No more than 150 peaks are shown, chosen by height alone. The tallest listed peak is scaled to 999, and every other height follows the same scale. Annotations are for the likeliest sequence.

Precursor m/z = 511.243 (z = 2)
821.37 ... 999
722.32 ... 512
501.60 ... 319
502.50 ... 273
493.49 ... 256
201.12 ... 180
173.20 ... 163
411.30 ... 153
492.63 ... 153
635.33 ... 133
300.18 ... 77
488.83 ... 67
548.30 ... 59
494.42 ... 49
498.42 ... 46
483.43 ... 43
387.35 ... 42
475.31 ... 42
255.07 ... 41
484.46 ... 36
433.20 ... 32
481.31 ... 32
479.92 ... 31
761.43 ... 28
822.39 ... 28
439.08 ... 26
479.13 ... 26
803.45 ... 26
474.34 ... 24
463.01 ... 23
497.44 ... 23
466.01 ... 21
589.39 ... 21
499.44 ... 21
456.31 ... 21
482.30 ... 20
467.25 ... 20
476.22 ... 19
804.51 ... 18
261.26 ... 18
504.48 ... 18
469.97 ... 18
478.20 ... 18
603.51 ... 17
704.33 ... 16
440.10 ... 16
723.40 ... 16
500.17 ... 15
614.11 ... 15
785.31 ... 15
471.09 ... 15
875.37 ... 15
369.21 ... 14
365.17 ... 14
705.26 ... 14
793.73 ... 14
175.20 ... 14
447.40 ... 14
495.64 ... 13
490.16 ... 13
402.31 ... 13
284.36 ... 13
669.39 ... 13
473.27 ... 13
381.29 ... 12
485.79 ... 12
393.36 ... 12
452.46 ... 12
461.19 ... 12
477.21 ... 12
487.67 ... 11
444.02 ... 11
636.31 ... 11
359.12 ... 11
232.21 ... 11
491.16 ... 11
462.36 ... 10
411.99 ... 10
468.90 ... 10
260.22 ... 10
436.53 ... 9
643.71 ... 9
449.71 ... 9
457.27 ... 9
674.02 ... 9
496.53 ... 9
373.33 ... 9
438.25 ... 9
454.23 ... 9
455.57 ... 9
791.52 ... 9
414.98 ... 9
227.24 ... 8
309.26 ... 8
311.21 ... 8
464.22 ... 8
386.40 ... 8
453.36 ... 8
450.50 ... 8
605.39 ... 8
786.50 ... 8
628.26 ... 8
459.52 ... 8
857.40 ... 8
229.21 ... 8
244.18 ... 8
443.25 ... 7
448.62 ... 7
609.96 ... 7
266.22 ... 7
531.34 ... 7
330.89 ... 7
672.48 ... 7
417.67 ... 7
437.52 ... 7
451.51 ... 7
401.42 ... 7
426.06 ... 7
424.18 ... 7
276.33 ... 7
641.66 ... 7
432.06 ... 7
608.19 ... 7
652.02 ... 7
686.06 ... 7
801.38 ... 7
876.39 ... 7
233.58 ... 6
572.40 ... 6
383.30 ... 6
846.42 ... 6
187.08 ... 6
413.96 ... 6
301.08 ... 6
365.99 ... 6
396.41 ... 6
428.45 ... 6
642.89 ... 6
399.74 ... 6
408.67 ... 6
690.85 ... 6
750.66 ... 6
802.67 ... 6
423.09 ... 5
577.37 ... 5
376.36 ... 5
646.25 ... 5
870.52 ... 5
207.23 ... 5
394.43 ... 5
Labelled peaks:
433.20,y4+
548.30,y5+
635.33,y6+
722.32,y7+
821.37,y8+
411.30,y8++
201.12,b2+
300.18,b3+
387.35,b4+
474.34,b5+
589.39,b6+
761.43,b8+
803.45,y8-H2O+
456.31,b5-H2O+
173.20,a2+
636.31,y6+ iso1
723.40,y7+ iso1
822.39,y8+ iso1
Suggested sequence: SIVSSDGDNK
Estimated confidence: 99%
Calculated mass: 1020.4724 Da
Share of listed intensity explained: 49%
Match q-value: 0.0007

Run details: Species listed for the study: Bathymodiolus thermophilus and Bathymodiolus azoricus. Sample conditions: material: gill tissue. The proteins had been digested by trypsin. Fragments were measured at unit resolution, so match them within 0.5 m/z.